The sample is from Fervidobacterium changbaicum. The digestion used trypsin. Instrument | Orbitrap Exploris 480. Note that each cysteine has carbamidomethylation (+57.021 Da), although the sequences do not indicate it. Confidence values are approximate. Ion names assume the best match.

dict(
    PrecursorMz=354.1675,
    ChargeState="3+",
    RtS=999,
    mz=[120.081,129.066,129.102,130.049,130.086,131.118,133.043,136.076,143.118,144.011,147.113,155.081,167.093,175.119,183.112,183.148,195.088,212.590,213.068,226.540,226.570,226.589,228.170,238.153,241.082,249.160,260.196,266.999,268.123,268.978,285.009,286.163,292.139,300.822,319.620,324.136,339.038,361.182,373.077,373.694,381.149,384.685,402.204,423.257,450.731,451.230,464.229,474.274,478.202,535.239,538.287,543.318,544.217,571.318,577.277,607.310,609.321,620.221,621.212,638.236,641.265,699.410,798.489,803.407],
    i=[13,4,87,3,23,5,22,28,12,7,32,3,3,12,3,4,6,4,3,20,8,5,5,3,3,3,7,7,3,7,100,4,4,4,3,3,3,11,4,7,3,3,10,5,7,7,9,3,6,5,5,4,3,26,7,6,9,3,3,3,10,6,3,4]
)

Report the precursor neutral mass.
Using (m/z − 1.00728) × 3, the mass is 1059.481 Da.

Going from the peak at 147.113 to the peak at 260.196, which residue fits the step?
The match is leucine or isoleucine (L/I): gap 113.083, residue mass 113.084.

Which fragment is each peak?
y1-H2O	129.102
y1-NH3	130.086
a1	133.043
imm(Y)	136.076
y1	147.113
b4++	226.589
y2	260.196
PGH internal	292.139
y8+++	300.822
b6++	319.620
y6++	373.694
GHAD internal	381.149
y7++	402.204
y3	423.257
y8++	450.731
y8++ M+1	451.230
PGHAD internal	478.202
y4	538.287
y5	609.321
b6-H2O	620.221
b6	638.236
PGHADY internal	641.265
y7	803.407

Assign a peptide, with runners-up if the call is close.
1. CPGHADYIK [confident]